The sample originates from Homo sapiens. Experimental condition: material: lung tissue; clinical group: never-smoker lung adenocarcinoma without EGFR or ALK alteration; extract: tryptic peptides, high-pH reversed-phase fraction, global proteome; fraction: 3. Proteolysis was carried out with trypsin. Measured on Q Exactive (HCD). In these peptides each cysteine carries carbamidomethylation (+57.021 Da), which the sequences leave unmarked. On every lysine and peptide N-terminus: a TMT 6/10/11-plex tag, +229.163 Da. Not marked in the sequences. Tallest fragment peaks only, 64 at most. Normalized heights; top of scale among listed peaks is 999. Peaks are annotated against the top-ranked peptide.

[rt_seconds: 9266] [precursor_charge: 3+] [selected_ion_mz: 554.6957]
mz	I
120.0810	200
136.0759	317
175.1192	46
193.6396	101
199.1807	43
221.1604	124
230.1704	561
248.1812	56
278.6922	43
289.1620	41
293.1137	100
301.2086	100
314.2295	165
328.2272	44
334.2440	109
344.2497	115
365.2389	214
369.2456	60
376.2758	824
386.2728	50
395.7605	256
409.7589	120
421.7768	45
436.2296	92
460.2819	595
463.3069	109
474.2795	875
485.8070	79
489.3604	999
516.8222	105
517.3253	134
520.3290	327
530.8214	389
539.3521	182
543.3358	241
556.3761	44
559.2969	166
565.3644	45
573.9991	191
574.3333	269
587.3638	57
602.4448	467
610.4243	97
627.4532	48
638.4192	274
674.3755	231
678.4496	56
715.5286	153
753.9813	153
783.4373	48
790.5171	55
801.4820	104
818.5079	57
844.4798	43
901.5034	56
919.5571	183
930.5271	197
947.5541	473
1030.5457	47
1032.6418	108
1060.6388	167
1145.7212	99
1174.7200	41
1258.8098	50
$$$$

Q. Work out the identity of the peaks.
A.
  376.28 y1 +K
  489.36 y2 +L
  602.44 y3 +L
  715.53 y4 +L
  386.27 b1 +R
  193.64 b1++
  556.38 b3 +LG
  278.69 b3++
  328.23 b4++ +V
  818.51 b5 +Y
  409.76 b5++
  947.55 b6 +E
  474.28 b6++
  1060.64 b7 +L
  530.82 b7++
  587.36 b8++ +L
  1145.72 y8-H2O
  1258.81 y9-H2O
  539.35 b3-NH3
  638.42 b4-NH3
  801.48 b5-NH3
  930.53 b6-NH3
  790.52 a5
  919.56 a6
  1032.64 a7
  293.11 int YE
  136.08 Y immonium
  230.17 whole tag

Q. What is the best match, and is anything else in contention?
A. RLGVYELLLK
Probability: 99%
Probably co-isolated: AIEMLGGELGSK (3+), giving y2 463.31, y3 520.33, b3 543.34, b4 674.38, b6 844.48, b7 901.50, b8 1030.55